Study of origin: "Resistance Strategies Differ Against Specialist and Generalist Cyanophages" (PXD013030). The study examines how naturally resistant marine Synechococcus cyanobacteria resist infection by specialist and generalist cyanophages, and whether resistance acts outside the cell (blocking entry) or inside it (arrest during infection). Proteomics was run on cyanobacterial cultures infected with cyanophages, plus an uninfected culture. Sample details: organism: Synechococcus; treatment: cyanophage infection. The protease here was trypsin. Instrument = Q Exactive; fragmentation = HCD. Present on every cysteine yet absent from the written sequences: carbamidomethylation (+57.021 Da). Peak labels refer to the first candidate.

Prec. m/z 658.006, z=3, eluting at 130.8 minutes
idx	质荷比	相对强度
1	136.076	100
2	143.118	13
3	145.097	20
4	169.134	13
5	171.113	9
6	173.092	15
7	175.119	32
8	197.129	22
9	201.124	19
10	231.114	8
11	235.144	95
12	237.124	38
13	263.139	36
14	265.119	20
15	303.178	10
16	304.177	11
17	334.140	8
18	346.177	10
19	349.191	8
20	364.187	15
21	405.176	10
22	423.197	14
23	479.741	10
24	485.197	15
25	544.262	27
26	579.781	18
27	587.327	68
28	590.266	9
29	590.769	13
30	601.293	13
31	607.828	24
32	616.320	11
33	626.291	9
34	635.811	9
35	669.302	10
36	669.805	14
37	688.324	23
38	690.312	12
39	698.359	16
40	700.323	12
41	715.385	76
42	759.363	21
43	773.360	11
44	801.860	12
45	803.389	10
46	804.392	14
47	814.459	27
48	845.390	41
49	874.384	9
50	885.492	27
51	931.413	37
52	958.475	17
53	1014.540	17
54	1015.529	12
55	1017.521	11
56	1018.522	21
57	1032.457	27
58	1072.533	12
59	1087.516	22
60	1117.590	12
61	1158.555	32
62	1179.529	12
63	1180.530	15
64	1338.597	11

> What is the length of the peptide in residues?
Residue count: 17.

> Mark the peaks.
  715.385 y6
  587.327 y5
  845.390 b7
  1158.555 b10
  175.119 y1
  814.459 y7
  885.492 y8
  544.262 b9++
  1087.516 b9
  579.781 b10++
  1014.540 y9
  958.475 b8
  698.359 y6-NH3
  423.197 b7++
  304.177 b2
  616.320 b5
  303.178 y2
  479.741 b8++

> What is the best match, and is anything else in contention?
1) RFPSQNDLEAVQGNIQR: confident, 99%

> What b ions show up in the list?
b2, b5, b7, b8, b9 and b10.

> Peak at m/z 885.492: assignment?
What appears at m/z 885.492 is y8, namely the last 8 residues (AVQGNIQR), charge 1+.

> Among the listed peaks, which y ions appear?
y1, y2, y5, y6, y7, y8 and y9.